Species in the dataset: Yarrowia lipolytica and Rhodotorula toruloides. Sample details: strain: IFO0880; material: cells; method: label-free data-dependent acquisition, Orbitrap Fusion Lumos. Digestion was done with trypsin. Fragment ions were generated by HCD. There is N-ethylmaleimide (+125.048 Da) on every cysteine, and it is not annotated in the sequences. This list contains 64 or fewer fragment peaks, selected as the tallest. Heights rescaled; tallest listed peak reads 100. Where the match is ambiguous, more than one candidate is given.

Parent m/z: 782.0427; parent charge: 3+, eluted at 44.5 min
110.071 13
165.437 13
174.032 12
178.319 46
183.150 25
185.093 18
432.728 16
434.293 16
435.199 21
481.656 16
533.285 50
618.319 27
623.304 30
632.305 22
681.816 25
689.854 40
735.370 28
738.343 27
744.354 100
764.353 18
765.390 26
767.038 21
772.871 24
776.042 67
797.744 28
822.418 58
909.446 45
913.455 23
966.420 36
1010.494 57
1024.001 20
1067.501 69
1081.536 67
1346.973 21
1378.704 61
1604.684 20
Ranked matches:
  LPSNDASSGHPSLASTSTTPGFGR	90%
Molecular formula: C98H154N30O37; Monoisotopic mass: 2343.1091 Da; Cleavages seen: 8 of 23; Neutral mass: 2343.106 Da; Order taken from the database: S3-D5, A6-H10, P11-L13, S15-T16, S17-T19, P20-R24
Ions assigned: 110.071 -> imm(H) | 183.150 -> a2 | 185.093 -> internal PS | 533.285 -> y5 | 623.304 -> b13-H2O²⁺ | 632.305 -> b13²⁺ | 689.854 -> y14²⁺ | 744.354 -> y23³⁺ | 776.042 -> prec-H2O³⁺ | 822.418 -> y8 | 909.446 -> y19²⁺ | 1010.494 -> y10 | 1067.501 -> y22²⁺ | 1081.536 -> y11 | 1378.704 -> y14